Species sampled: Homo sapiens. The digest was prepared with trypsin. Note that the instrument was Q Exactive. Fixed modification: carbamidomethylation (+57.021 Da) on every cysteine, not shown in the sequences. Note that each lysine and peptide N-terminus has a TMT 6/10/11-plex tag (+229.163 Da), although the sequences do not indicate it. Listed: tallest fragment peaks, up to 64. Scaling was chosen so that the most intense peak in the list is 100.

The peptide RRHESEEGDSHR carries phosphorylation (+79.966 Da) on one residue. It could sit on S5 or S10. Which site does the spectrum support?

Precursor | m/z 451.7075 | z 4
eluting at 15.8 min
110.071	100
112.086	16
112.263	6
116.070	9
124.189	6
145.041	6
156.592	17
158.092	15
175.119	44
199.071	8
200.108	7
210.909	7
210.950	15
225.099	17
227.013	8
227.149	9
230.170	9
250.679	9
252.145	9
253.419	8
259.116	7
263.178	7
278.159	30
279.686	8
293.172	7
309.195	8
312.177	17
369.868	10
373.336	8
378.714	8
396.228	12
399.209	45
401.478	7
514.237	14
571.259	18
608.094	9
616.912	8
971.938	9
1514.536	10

The modification must be on S5, not on S10, to fit y3 at 399.209, y4 at 514.237 and y5 at 571.259. With the modification at S5, the peptide reads RRHES[Phospho]EEGDSHR.

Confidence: 0.99
Peaks accounted for: 110.071 imm H; 112.086 imm R-NH3; 156.592 y2(2+); 158.092 y1-NH3; 175.119 y1; 200.108 y3(2+); 225.099 internal SH; 227.149 b3(3+); 230.170 whole tag; 263.178 b2-NH3(2+); 312.177 y2; 396.228 b4-NH3(2+); 399.209 y3; 514.237 y4; 571.259 y5